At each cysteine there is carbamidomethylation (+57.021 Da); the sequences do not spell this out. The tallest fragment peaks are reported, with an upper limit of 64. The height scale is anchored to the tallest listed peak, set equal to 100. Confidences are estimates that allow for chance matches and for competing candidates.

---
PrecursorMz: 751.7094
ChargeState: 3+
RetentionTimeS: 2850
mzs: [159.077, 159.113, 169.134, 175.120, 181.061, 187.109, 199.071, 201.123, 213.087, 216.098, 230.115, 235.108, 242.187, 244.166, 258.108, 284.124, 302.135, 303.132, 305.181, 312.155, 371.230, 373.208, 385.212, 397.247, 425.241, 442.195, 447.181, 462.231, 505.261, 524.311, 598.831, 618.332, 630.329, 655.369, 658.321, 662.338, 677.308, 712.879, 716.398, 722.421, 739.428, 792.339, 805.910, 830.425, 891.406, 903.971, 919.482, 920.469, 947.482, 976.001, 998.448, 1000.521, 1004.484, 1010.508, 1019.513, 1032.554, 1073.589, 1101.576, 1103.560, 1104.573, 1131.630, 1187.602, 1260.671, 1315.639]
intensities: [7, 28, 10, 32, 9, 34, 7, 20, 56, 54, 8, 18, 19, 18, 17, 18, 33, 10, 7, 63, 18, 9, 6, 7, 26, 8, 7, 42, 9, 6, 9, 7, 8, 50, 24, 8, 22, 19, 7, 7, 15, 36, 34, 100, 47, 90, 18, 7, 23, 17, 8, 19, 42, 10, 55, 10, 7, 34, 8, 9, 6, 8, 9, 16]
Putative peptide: SQSGSPVADDLPVARPVDASER - confident, 99%
Modified residues: none
Precursor error: +1.4 ppm
Matched intensity: 50%
Backbone bonds with an ion: 11 of 21
Protein: Membrane protein (MXAN_5096, Q1D273)
Residues: 2-23
Neutral mass: 2252.106 Da
Labelled peaks:
y_1: 175.120
y_4: 462.231
y_9: 1000.521
y_11^2: 598.831
y_12^2: 655.369
y_13^2: 712.879
y_15^2: 805.910
y_17^2: 903.971
y_18^2: 947.482
y_19^2: 976.001
y_20^2: 1019.513
b_2: 216.098
b_3: 303.132
b_5: 447.181
y_6-H2O: 658.321
y_20-H2O^2: 1010.508
b_2-NH3: 199.071
b_17-NH3^2: 830.425
internal-AS: 159.077
internal-PVD: 312.155
internal-DLPV: 425.241

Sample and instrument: The sample was taken from Myxococcus xanthus DK 1622. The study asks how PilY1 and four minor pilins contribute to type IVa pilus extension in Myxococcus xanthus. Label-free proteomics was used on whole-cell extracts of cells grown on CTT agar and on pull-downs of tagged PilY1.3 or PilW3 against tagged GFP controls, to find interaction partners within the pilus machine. Conditions of this sample: strain: DK1622 derivative. The peptides result from digestion with trypsin. Acquisition instrument: Q Exactive.